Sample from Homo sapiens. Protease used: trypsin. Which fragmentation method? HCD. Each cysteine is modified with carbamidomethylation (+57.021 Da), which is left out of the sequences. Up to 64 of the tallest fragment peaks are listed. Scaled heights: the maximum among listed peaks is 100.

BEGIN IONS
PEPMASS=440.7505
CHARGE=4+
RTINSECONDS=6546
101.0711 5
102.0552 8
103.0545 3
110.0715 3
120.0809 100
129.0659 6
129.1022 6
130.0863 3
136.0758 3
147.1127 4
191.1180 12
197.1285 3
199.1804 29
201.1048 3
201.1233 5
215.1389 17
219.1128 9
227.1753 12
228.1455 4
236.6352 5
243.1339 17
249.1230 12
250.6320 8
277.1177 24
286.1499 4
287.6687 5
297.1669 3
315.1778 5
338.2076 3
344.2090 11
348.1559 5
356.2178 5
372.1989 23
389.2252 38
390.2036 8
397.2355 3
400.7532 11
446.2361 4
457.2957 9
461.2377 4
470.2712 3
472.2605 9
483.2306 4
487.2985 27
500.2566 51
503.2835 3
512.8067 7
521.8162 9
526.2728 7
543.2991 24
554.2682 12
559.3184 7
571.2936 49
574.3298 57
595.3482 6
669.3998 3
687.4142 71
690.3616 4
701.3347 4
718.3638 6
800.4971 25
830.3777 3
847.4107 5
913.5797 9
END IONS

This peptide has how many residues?
Number of residues: 16.

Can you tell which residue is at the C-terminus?
That is lysine (K).

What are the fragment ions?
147.11 is y1+ +K, 487.30 is y4+ +PRS, 574.33 is y5+ +S, 287.67 is y5++, 687.41 is y6+ +L, 344.21 is y6++, 800.50 is y7+ +I, 400.75 is y7++, 913.58 is y8+ +L, 457.30 is y8++, 521.82 is y9++ +E, 595.35 is y10++ +F, 397.24 is y10+++, 228.15 is b2+ +RA, 315.18 is b3+ +S, 372.20 is b4+ +G, 500.26 is b5+ +Q, 250.63 is b5++, 571.29 is b6+ +A, 286.15 is b6++, 718.36 is b7+ +F, 847.41 is b8+ +E, 129.10 is y1-H2O+, 130.09 is y1-NH3+, 470.27 is y4-NH3+, 669.40 is y6-H2O+, 512.81 is y9-H2O++, 297.17 is b3-H2O+, 483.23 is b5-NH3+, 554.27 is b6-NH3+, 701.33 is b7-NH3+, 830.38 is b8-NH3+, 472.26 is a5+, 543.30 is a6+, 191.12 is internal-AF-CO, 199.18 is internal-LI-CO, 201.12 is internal-LS, 215.14 is internal-EL-CO, 219.11 is internal-AF, 227.18 is internal-LI, 243.13 is internal-EL, 249.12 is internal-FE-CO, 277.12 is internal-FE, 338.21 is internal-ELI-H2O, 348.16 is internal-AFE, 356.22 is internal-ELI, 390.20 is internal-FEL, 461.24 is internal-AFEL, 503.28 is internal-FELI, 101.07 is immonium Q, 102.06 is immonium E, 120.08 is immonium F

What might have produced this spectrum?
RASGQAFELILSPRSK, very strong